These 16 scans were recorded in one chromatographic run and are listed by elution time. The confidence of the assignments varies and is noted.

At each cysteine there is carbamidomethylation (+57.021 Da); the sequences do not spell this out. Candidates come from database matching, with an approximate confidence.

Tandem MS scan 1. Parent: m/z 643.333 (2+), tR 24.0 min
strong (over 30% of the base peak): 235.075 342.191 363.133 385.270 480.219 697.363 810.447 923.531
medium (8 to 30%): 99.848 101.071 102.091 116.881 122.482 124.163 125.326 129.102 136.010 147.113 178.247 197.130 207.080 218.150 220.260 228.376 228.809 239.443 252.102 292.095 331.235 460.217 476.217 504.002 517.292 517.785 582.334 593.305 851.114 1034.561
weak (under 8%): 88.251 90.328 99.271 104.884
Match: AM(diox)QIIDNHLAK
Certainty: 85%
Lower-ranked matches: none of these, 15%
Ion assignments: Q immonium = 101.071, y1-H2O = 129.102, y1 = 147.113, a2 = 207.080, y2 = 218.150, b2 = 235.075, int(M(diox)Q) = 292.095, y3 = 331.235, b3 = 363.133, b4 = 476.217, int(IDNH) = 480.219, y9-H2O 2+ = 517.292, y9-NH3 2+ = 517.785, y5 = 582.334, y6 = 697.363, y7 = 810.447, y8 = 923.531, y9-NH3 = 1034.561

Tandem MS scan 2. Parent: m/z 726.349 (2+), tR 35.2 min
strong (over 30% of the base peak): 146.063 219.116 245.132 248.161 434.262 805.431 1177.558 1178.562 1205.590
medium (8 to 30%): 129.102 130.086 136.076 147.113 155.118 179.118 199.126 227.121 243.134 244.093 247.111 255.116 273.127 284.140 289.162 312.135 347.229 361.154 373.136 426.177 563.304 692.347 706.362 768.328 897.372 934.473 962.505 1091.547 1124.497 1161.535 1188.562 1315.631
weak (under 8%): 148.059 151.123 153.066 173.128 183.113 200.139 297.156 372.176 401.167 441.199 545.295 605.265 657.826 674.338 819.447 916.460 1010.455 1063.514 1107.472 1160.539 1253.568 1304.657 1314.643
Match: M(ox)VNEE(me)LE(me)ESVTK
Certainty: 50%
Lower-ranked matches: M(ox)VNE(me)E(me)LEESVTK, 40%
Ion assignments (top candidate): y1-H2O = 129.102, y1-NH3 = 130.086, y1 = 147.113, b2-CH4SO = 183.113, a2 = 219.116, b2 = 247.111, y2 = 248.161, b3-CH4SO = 297.156, y3 = 347.229, b3 = 361.154, y4 = 434.262, y5-H2O = 545.295, y5 = 563.304, y6 = 706.362, y7 = 819.447, y8 = 962.505, y9 = 1091.547, y10-NH3 = 1188.562, y10 = 1205.590, y11 = 1304.657

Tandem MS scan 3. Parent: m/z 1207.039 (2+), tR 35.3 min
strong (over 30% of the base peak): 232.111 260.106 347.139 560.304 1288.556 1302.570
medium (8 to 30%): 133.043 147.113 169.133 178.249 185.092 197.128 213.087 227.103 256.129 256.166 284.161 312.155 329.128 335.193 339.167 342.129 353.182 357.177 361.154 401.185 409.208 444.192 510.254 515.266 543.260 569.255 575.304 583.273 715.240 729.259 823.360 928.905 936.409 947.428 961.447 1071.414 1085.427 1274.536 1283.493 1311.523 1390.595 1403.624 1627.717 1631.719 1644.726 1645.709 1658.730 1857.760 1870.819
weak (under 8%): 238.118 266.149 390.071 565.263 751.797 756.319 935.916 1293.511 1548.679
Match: no reliable match

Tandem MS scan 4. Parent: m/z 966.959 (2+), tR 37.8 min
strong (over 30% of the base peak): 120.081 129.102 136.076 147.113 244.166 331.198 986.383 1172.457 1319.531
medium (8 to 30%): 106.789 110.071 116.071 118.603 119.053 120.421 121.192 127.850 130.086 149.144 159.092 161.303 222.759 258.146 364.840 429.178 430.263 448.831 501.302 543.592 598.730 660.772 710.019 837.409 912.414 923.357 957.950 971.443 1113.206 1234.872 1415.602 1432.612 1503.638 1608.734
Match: TGTSNN(deam)HSDAWFIAVSPK
Certainty: 55%
Lower-ranked matches: TGTSN(deam)NHSDAWFIAVSPK, 40%
Ion assignments (top candidate): H immonium = 110.071, F immonium = 120.081, y1-H2O = 129.102, y1-NH3 = 130.086, y1 = 147.113, W immonium = 159.092, y2 = 244.166, int(AVS) = 258.146, y3 = 331.198, y4 = 430.263, y5 = 501.302, y15 2+ = 837.409, p-H2O 2+ = 957.950, b10 = 986.383, b11 = 1172.457, b12 = 1319.531, b13-NH3 = 1415.602, b13 = 1432.612, b14 = 1503.638

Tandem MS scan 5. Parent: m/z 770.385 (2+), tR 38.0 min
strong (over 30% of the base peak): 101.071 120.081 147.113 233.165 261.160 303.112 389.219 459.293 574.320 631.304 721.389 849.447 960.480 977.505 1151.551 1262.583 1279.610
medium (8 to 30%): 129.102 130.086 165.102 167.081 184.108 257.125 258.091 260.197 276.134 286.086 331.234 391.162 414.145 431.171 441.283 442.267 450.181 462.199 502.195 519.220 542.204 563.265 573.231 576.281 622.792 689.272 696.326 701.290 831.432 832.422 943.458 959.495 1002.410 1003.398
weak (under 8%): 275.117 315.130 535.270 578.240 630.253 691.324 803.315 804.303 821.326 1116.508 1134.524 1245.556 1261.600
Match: none found

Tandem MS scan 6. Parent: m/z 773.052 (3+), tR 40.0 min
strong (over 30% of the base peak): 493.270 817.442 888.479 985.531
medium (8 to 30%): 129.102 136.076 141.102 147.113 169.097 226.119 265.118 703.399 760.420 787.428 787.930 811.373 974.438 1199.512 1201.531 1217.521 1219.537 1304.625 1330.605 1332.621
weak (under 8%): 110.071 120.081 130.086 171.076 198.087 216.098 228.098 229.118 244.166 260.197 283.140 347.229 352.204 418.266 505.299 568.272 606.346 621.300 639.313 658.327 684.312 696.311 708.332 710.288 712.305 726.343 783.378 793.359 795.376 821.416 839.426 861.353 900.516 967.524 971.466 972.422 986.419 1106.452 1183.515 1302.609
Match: IDAGW(diox)HVYSTGLPAGGPTSASIK
Certainty: 85%
Lower-ranked matches: none of these, 15%
Ion assignments: H immonium = 110.071, y1-H2O = 129.102, y1-NH3 = 130.086, Y immonium = 136.076, int(PA-CO) = 141.102, y1 = 147.113, int(PA) = 169.097, int(PAG) = 226.119, b2 = 229.118, y2 = 260.197, int(PAGG) = 283.140, y3 = 347.229, y7 2+ = 352.204, y4 = 418.266, y11 2+ = 493.270, y5 = 505.299, y6 = 606.346, a6 = 684.312, y7 = 703.399, b6 = 712.305, y8 = 760.420, a7 = 783.378, b7-H2O = 793.359, b7 = 811.373, y9 = 817.442, y10 = 888.479, y11-H2O = 967.524, b8 = 974.438, y11 = 985.531, b11-H2O = 1201.531, b11 = 1219.537, a12 = 1304.625, b12 = 1332.621

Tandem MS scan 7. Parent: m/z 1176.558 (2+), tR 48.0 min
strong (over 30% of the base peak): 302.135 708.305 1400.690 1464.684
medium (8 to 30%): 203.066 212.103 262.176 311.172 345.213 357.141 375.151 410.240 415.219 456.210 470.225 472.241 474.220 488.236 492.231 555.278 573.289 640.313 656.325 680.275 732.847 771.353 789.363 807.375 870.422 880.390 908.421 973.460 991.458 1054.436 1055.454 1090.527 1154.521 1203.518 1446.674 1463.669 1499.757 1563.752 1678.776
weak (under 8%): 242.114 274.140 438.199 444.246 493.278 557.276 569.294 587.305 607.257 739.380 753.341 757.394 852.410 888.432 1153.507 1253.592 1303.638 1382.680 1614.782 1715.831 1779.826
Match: no peptide assigned

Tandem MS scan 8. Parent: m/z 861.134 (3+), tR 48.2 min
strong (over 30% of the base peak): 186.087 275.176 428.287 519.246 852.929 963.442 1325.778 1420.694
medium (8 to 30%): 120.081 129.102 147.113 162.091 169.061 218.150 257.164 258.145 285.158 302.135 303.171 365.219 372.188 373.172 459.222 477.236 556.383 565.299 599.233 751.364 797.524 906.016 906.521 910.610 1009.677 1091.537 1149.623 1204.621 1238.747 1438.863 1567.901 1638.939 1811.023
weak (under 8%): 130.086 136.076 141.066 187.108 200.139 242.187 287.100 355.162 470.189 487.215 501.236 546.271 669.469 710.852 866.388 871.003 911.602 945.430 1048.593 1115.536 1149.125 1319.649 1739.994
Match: ANVSN(deam)GNIATAEISNDVLQLKPLAK
Certainty: 90%
Lower-ranked matches: ANVSNGN(deam)IATAEISNDVLQLKPLAK, 5%
Ion assignments (top candidate): y1-H2O = 129.102, y1-NH3 = 130.086, y1 = 147.113, b2-NH3 = 169.061, b2 = 186.087, int(VS) = 187.108, y2-H2O = 200.139, y2 = 218.150, int(LK) = 242.187, a3 = 257.164, b3 = 285.158, int(N(deam)GN) = 287.100, int(VSN(deam)) = 302.135, b4-NH3 = 355.162, b4 = 372.188, int(ATAE) = 373.172, y4 = 428.287, a5 = 459.222, b5-NH3 = 470.189, b5 = 487.215, y5 = 556.383, y6 = 669.469, y7 = 797.524, y17 2+ = 906.016, y17 2+ 13C = 906.521, y8 = 910.610, y9 = 1009.677, y22 2+ = 1149.125, y22 2+ 13C = 1149.623, y11 = 1238.747, y12 = 1325.778, y13 = 1438.863, y14 = 1567.901, y15 = 1638.939, y16 = 1739.994, y17 = 1811.023

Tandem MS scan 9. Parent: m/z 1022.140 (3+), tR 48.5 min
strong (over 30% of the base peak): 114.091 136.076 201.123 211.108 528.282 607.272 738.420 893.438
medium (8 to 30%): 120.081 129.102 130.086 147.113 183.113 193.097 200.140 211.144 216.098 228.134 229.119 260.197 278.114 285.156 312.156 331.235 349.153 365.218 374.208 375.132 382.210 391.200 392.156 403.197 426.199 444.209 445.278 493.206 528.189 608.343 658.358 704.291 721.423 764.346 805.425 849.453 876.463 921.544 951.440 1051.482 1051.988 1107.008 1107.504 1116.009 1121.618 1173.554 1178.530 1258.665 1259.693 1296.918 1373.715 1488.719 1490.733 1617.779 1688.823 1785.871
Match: (ac)-VSTNYNIESNDPAEDDHAETVLYNALK
Certainty: 90%
Lower-ranked matches: none in contention
Ion assignments: a1 = 114.091, y1-H2O = 129.102, y1-NH3 = 130.086, Y immonium = 136.076, y1 = 147.113, int(NI-CO) = 200.140, a2 = 201.123, b2-H2O = 211.108, int(TN) = 216.098, int(NI) = 228.134, b2 = 229.119, y2 = 260.197, int(NY) = 278.114, b3-H2O = 312.156, y3 = 331.235, int(YNA) = 349.153, int(YNI) = 391.200, int(NYN) = 392.156, b4-H2O = 426.199, b4 = 444.209, y4 = 445.278, int(TNYN) = 493.206, b5 = 607.272, y5 = 608.343, b6-NH3 = 704.291, y6 = 721.423, y16 2+ = 893.438, y8 = 921.544, y19 2+ = 1051.482, y19 2+ 13C = 1051.988, y20-H2O 2+ = 1107.008, y20-NH3 2+ = 1107.504, y20 2+ = 1116.009, y10 = 1121.618, y11 = 1258.665, y12 = 1373.715, y13 = 1488.719, y14 = 1617.779, y15 = 1688.823, y16 = 1785.871

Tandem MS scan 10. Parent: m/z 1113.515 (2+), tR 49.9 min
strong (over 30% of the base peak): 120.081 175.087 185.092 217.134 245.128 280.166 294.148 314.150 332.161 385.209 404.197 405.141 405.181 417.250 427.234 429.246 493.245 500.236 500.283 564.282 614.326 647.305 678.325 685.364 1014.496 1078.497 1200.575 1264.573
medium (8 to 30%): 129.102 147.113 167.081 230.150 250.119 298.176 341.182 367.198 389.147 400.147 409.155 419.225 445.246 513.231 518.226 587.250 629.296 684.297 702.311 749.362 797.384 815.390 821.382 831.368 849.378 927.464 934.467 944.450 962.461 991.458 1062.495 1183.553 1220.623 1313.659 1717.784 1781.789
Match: FPSISDW(ox)IWSNQANAAQM(ox)K
Certainty: 75%
Lower-ranked matches: none of these, 25%
Ion assignments: F immonium = 120.081, y1-H2O = 129.102, y1 = 147.113, int(PS-H2O) = 167.081, int(PS) = 185.092, a2 = 217.134, y2-CH4SO = 230.150, b2 = 245.128, int(PSI-H2O) = 280.166, y2 = 294.148, int(PSI) = 298.176, b3-H2O = 314.150, b3 = 332.161, int(PSIS) = 385.209, y3-H2O = 404.197, int(SDW(ox)) = 405.141, y3-NH3 = 405.181, a4 = 417.250, b4-H2O = 427.234, y4-CH4SO = 429.246, b4 = 445.246, y4 = 493.245, int(PSISD) = 500.236, y5-CH4SO = 500.283, int(ISDW(ox)) = 518.226, y5 = 564.282, y6-CH4SO = 614.326, b6-H2O = 629.296, b6 = 647.305, y6 = 678.325, y7-CH4SO = 685.364, int(PSISDW(ox)) = 702.311, y7 = 749.362, a7 = 821.382, b7-H2O = 831.368, b7 = 849.378, y9-CH4SO = 927.464, a8 = 934.467, b8-H2O = 944.450, b8 = 962.461, y9 = 991.458, y10-CH4SO = 1014.496, y10 = 1078.497, y11-CH4SO = 1200.575, y11 = 1264.573, y12-CH4SO = 1313.659, y15-CH4SO = 1717.784, y15 = 1781.789

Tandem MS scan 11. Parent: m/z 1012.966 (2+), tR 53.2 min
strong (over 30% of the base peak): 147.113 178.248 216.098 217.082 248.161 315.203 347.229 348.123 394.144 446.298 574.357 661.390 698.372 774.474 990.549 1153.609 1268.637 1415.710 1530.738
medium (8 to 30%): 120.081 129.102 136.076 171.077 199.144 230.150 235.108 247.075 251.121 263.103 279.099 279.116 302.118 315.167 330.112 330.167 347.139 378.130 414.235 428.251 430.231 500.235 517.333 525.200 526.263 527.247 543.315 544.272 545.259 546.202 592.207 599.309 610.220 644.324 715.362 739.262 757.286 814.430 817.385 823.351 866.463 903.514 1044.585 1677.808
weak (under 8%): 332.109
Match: TN(deam)MFDFDYSELSGAVVTK
Certainty: 95%
Lower-ranked matches: none in contention
Ion assignments: F immonium = 120.081, y1-H2O = 129.102, Y immonium = 136.076, y1 = 147.113, int(VV) = 199.144, int(SGA) = 216.098, b2 = 217.082, y2-H2O = 230.150, int(FD-CO) = 235.108, int(N(deam)M) = 247.075, y2 = 248.161, int(MF-CO) = 251.121, int(FD) = 263.103, int(DY) = 279.099, int(MF) = 279.116, int(SGAV) = 315.167, b3-H2O = 330.112, int(SEL) = 330.167, y3 = 347.229, b3 = 348.123, int(DFD) = 378.130, int(N(deam)MF) = 394.144, y4 = 446.298, y5 = 517.333, int(FDFD) = 525.200, y6 = 574.357, b5-H2O = 592.207, b5 = 610.220, y7 = 661.390, b6 = 757.286, y8 = 774.474, y9 = 903.514, y10 = 990.549, y11 = 1153.609, y12 = 1268.637, y13 = 1415.710, y14 = 1530.738, y15 = 1677.808

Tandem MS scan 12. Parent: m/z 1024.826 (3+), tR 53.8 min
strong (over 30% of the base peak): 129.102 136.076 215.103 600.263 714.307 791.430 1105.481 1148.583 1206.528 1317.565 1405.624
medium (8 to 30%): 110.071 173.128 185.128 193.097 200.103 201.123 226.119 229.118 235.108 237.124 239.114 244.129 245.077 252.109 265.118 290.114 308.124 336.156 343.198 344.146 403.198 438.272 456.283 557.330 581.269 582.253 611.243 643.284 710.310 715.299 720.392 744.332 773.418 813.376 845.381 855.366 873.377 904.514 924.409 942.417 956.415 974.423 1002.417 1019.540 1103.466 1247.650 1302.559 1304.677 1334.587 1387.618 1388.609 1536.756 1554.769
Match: VDKLTYALDEVGYSIAQTYEVNHTEE(me)A
Certainty: 45%
Lower-ranked matches: VDKLTYALDEVGYSIAQTYEVNHTE(me)EA, 45%
Ion assignments (top candidate): H immonium = 110.071, Y immonium = 136.076, int(SI-CO) = 173.128, int(AL) = 185.128, int(AQ) = 200.103, int(SI) = 201.123, b2 = 215.103, int(LD) = 229.118, int(YA) = 235.108, int(TY-CO) = 237.124, int(HT) = 239.114, int(DK) = 244.129, int(DE) = 245.077, int(NH) = 252.109, int(TY) = 265.118, int(GYS-H2O) = 290.114, int(GYS) = 308.124, int(TYA) = 336.156, b3 = 343.198, y3-H2O = 344.146, b4-H2O = 438.272, b4 = 456.283, b5 = 557.330, y5-H2O = 582.253, y5 = 600.263, y6 = 714.307, b6 = 720.392, b7-H2O = 773.418, b7 = 791.430, y7 = 813.376, b8 = 904.514, y8-H2O = 924.409, y8 = 942.417, b9 = 1019.540, y9 = 1105.481, b10 = 1148.583, y10 = 1206.528, b11 = 1247.650, b12 = 1304.677, y11-NH3 = 1317.565, y11 = 1334.587, y12-H2O = 1387.618, y12-NH3 = 1388.609, y12 = 1405.624, b14-H2O = 1536.756, b14 = 1554.769

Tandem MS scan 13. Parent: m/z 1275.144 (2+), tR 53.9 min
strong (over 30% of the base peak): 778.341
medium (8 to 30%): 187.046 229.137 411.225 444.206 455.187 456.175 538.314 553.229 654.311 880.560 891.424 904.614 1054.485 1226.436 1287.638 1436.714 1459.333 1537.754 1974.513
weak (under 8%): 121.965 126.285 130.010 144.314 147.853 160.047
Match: QSAADVVLDITPTAIYLPQM(diox)GGEK
Certainty: 35%
Lower-ranked matches: none of these, 65%
Ion assignments: b5-H2O = 455.187, b5-NH3 = 456.175, y5 = 553.229, b7-NH3 = 654.311, y7 = 778.341, y8 = 891.424, y9 = 1054.485, y13 = 1436.714, y14 = 1537.754

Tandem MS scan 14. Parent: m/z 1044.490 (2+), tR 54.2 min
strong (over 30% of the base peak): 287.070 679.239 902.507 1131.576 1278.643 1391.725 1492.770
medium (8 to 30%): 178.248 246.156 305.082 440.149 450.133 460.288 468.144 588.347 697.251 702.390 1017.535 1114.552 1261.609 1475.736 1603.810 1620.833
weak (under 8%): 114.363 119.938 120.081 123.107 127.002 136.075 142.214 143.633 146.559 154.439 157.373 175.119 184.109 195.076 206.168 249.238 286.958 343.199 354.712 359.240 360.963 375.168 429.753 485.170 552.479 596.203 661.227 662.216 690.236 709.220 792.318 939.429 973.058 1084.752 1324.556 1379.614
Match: (ac)-M(ox)DYQTLFNDSINQTLAR
Certainty: 85%
Lower-ranked matches: none of these, 15%
Ion assignments: F immonium = 120.081, Y immonium = 136.075, y1 = 175.119, y2 = 246.156, b2-H2O = 287.070, b2 = 305.082, int(QTL) = 343.199, y3 = 359.240, a3 = 440.149, b3-H2O = 450.133, y4 = 460.288, b3 = 468.144, y5 = 588.347, b4 = 596.203, b5-H2O = 679.239, b5 = 697.251, y6 = 702.390, b6-H2O = 792.318, y8 = 902.507, y9 = 1017.535, y10-NH3 = 1114.552, y10 = 1131.576, y11-NH3 = 1261.609, y11 = 1278.643, y12 = 1391.725, y13 = 1492.770, y14-NH3 = 1603.810, y14 = 1620.833

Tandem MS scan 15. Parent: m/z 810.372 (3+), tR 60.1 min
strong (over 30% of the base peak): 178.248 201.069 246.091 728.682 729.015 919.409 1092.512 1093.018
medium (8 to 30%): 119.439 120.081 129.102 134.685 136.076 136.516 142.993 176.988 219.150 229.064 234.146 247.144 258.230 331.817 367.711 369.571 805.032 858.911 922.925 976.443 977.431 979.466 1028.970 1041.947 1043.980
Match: MNPELEVLACAGMGLTELDLSK + a calcium ion in place of two protons (+37.947 Da) (site open)
Certainty: 40%
Lower-ranked matches: none of these, 60%
Ion assignments: y1-H2O = 129.102, b2-NH3 = 229.064, y2 = 234.146, b2 = 246.091, y20 3+ = 728.682, y20 3+ 13C = 729.015, y17 2+ = 922.925, y18 2+ = 979.466, y19 2+ = 1043.980, y20 2+ = 1092.512, y20 2+ 13C = 1093.018

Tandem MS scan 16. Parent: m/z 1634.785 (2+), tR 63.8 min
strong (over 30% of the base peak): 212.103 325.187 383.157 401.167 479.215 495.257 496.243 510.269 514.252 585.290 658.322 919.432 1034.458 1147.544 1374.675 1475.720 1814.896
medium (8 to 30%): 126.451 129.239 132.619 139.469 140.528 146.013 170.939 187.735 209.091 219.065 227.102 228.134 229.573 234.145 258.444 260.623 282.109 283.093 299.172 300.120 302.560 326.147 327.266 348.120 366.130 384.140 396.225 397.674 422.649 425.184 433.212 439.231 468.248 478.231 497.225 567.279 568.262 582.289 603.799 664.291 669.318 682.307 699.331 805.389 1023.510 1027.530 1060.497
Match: (ac)-QETIANPNIAGESSPELTQVIDNFYNFSK
Certainty: 90%
Lower-ranked matches: none in contention
Ion assignments: int(PE-H2O) = 209.091, int(NP) = 212.103, int(PE) = 227.102, int(NI) = 228.134, y2 = 234.145, b2-H2O = 282.109, b2-NH3 = 283.093, int(IAN) = 299.172, b2 = 300.120, int(PNI) = 325.187, int(NPN) = 326.147, b3-H2O = 383.157, b3-NH3 = 384.140, int(IANP) = 396.225, b3 = 401.167, int(NFY) = 425.184, int(NPNI) = 439.231, y4-NH3 = 478.231, y4 = 495.257, b4-H2O = 496.243, b4-NH3 = 497.225, b4 = 514.252, b5-H2O = 567.279, b5-NH3 = 568.262, int(PNIAGE) = 582.289, b5 = 585.290, y5 = 658.322, b6-NH3 = 682.307, b6 = 699.331, y6 = 805.389, y7 = 919.432, b9 = 1023.510, y8 = 1034.458, y9 = 1147.544, y11 = 1374.675, y12 = 1475.720, y15 = 1814.896

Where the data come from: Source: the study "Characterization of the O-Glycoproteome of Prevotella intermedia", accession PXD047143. The analysed material came from Prevotella intermedia ATCC 25611 = DSM 20706. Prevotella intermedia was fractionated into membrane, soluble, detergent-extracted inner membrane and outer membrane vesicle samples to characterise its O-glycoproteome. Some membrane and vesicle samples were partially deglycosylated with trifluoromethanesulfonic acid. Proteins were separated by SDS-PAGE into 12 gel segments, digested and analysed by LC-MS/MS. Conditions of this sample: strain: ATCC 25611. The digest was prepared with trypsin. Instrument of acquisition: Orbitrap Fusion Lumos.